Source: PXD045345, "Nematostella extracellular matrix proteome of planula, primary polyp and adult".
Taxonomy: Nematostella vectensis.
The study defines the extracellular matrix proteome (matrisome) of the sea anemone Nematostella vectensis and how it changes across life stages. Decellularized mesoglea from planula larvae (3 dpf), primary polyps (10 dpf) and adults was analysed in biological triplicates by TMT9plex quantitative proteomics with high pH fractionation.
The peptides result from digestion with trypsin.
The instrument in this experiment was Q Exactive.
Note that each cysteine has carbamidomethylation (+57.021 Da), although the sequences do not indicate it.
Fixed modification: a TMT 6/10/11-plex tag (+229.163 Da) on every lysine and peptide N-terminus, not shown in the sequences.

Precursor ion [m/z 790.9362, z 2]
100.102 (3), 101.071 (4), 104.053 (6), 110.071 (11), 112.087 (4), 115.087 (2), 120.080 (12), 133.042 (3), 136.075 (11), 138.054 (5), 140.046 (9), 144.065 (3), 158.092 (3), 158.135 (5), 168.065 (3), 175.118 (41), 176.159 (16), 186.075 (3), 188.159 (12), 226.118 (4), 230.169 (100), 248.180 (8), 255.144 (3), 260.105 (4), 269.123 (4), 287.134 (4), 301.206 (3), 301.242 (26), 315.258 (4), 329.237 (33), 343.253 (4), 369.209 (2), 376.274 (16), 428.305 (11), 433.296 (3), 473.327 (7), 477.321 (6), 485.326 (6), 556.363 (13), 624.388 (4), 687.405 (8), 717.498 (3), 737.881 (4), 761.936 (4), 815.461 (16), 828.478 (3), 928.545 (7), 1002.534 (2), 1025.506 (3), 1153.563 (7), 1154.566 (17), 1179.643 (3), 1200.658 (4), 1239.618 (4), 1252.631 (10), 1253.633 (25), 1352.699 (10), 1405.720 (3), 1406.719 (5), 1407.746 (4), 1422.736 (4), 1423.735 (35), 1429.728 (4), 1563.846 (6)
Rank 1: VVGAMQLYSVER
ID confidence: 99%
Elemental formula: C67[13C]4H118N17[15N]O20S; Theoretical neutral mass: 1579.8595 Da; Error: -1.0 ppm; Cleavages seen: 8 of 11; Protein: Clathrin heavy chain (NEMVEDRAFT_v1g163153, A7RVC0); Species: Nematostella vectensis; Observed mass: 1579.858 Da; Order taken from the database: Y8-E11
Fragment annotation: 101.071 imm(Q), 104.053 imm(M), 112.087 imm(R-NH3), 136.075 imm(Y), 158.092 y1-NH3, 175.118 y1, 230.169 tag ion, 260.105 int GAM, 287.134 y2-NH3, 301.242 a1, 329.237 b1, 428.305 b2, 485.326 b3, 556.363 b4, 687.405 b5, 815.461 b6, 928.545 b7, 1025.506 y8, 1153.563 y10, 1252.631 y11